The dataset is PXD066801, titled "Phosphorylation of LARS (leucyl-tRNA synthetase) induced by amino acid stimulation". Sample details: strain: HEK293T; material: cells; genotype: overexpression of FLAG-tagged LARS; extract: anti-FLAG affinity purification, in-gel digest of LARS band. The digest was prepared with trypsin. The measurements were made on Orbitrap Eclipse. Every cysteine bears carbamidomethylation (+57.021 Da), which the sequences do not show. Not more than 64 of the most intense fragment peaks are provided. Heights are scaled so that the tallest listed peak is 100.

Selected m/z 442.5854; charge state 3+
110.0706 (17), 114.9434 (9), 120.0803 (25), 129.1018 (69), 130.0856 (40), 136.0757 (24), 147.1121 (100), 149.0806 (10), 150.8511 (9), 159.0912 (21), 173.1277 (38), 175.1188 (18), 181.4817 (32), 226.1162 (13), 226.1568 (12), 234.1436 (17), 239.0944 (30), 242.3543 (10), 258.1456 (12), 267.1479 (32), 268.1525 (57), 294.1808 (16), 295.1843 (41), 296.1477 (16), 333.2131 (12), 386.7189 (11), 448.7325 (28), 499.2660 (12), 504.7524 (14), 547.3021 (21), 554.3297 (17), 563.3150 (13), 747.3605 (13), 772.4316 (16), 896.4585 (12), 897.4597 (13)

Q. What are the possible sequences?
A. SLKPQPQDVVSK
P(correct): 99%

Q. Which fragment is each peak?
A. y1-H2O+ (129.1018); y1-NH3+ (130.0856); y1+ (147.1121); a2+ (173.1277); y2+ (234.1436); y3+ (333.2131); y7++ (386.7189); y9++ (499.2660); y5+ (547.3021); b5+ (554.3297); y10++ (563.3150); y7+ (772.4316)

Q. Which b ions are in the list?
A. b5.